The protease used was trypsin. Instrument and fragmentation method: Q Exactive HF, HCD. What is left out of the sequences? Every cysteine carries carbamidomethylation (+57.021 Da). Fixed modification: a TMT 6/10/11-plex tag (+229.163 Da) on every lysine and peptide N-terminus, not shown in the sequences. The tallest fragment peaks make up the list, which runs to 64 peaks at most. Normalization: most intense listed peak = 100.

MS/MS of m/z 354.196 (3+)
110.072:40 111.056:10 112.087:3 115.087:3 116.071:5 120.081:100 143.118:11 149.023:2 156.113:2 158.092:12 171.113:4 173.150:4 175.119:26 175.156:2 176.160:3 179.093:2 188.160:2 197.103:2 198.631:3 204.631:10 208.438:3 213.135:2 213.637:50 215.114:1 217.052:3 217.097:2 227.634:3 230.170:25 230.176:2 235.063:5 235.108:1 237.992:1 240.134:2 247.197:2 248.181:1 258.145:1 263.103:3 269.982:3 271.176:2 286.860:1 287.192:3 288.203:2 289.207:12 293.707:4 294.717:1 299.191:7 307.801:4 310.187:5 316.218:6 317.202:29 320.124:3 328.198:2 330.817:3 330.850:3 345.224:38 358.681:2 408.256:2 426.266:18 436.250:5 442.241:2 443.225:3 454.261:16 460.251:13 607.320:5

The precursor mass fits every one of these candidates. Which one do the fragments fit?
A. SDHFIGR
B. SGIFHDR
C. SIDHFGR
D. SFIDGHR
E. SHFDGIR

Option: E; peptide: SHFDGIR.

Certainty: confident, 99%
Ion assignments: 110.072 [imm. H] | 112.087 [imm. R-NH3] | 120.081 [imm. F] | 143.118 [internal GI-CO] | 158.092 [y1-NH3] | 171.113 [internal GI] | 175.119 [y1] | 227.634 [b2++] | 230.170 [whole tag] | 235.108 [internal FD-CO] | 263.103 [internal FD] | 271.176 [y2-NH3] | 288.203 [y2] | 289.207 [a1] | 317.202 [b1] | 320.124 [internal FDG] | 328.198 [y3-NH3] | 345.224 [y3] | 358.681 [b4++] | 426.266 [a2] | 436.250 [b2-H2O] | 442.241 [y4-H2O] | 443.225 [y4-NH3] | 454.261 [b2] | 460.251 [y4] | 607.320 [y5]